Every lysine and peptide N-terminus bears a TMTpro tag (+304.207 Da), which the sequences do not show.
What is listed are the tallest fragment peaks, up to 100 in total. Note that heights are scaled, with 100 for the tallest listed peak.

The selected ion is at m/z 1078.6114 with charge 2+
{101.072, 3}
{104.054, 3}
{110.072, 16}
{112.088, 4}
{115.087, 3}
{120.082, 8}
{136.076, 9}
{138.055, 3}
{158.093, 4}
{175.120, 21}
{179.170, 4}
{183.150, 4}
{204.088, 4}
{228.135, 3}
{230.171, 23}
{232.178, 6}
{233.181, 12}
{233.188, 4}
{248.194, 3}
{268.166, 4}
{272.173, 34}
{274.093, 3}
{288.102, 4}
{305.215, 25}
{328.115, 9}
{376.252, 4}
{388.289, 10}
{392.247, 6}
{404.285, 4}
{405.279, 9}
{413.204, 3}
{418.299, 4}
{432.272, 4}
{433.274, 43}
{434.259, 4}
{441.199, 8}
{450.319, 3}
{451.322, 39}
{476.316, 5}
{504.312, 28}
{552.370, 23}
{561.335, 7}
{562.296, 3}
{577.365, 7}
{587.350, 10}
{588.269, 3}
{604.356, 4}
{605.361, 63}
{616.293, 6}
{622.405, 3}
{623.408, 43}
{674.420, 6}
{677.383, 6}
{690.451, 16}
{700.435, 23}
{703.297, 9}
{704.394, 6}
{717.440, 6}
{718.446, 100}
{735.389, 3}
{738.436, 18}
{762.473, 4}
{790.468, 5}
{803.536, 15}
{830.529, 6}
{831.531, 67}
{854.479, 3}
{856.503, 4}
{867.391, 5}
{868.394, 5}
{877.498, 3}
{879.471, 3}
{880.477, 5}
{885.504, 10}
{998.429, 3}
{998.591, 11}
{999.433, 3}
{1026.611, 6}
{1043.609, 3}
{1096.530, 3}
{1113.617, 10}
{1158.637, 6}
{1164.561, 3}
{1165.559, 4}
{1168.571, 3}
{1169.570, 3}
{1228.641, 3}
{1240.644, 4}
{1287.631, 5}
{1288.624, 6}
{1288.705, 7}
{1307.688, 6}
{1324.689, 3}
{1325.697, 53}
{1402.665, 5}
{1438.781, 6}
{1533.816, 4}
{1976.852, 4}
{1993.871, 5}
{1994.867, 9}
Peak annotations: 101.072 (imm Q), 120.082 (imm F), 305.215 (whole tag), 328.115 (internal PDD), 405.279 (a1), 433.274 (b1), 441.199 (internal IPDD), 451.322 (y1), 476.316 (a2), 504.312 (b2), 552.370 (y2), 577.365 (a3), 587.350 (b3-H2O), 588.269 (internal PDDLF), 605.361 (b3), 623.408 (y3), 690.451 (a4), 700.435 (b4-H2O), 703.297 (internal PDDLFD), 718.446 (b4), 738.436 (y4), 803.536 (a5), 831.531 (b5), 885.504 (y5), 998.591 (y6), 1043.609 (b7), 1113.617 (y7), 1158.637 (b8), 1228.641 (y8), 1307.688 (y9-H2O), 1325.697 (y9), 1438.781 (y10), 1533.816 (b11)
Possible identities:
1. QATLIPDDLFDATK [99%]
PTMs: only the fixed ones
Formula: C85[13C]14H160N18[15N]4O30
Calculated mass: 2155.2022 Da
Backbone bonds with an ion: 13 of 13
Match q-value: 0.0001
Source protein: Leucine-rich repeat-containing protein 40 (Lrrc40, Q9CRC8)
Protein positions: 410-423
Protein's organism: Mus musculus
Measured neutral mass: 2155.208 Da
Order not fixed by the main ion series: none

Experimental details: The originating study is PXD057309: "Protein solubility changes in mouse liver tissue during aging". Sample source (organism): Mus musculus. The sample: run type: fraction series; material: liver; fraction: 48. The digesting enzyme was trypsin. Mass spectrometer Orbitrap Exploris 480, fragmentation HCD.